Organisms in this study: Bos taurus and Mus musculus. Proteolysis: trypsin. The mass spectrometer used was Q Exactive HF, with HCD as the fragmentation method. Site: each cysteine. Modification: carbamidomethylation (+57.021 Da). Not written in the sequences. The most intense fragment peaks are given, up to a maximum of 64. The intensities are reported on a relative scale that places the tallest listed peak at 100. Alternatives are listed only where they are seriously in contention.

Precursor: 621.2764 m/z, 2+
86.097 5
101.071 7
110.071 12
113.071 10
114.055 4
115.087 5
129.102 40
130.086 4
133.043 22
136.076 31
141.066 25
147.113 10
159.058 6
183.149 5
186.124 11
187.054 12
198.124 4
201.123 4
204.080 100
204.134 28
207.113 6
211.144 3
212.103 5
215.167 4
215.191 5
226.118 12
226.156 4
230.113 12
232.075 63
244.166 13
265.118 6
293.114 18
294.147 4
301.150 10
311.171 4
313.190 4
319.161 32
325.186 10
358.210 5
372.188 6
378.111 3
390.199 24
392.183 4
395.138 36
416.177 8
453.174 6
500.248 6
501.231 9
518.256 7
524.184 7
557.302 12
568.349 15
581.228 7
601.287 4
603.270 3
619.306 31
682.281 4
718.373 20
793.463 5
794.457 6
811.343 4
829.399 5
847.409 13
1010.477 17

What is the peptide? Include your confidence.
CAYEVTQAN(deam)GK - almost certain

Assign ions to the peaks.
ion	m/z
y1	147.113
y2	204.134
y3	319.161
y4	390.199
y5	518.256
y6	619.306
y7	718.373
y8	847.409
y9	1010.477
b2	232.075
b3	395.138
b4	524.184
y1-18	129.102
y1-17	130.086
y2-18	186.124
y4-18	372.188
y5-17	501.231
y6-18	601.287
y6-18^2	301.150
y8-18	829.399
a1	133.043
a2	204.080
int. VT	201.123
int. TQ-18	212.103
int. TQ	230.113
int. YE-28	265.118
int. YE	293.114
int. YEV	392.183
int. TQAN(deam)	416.177
imm. Q	101.071
imm. Y	136.076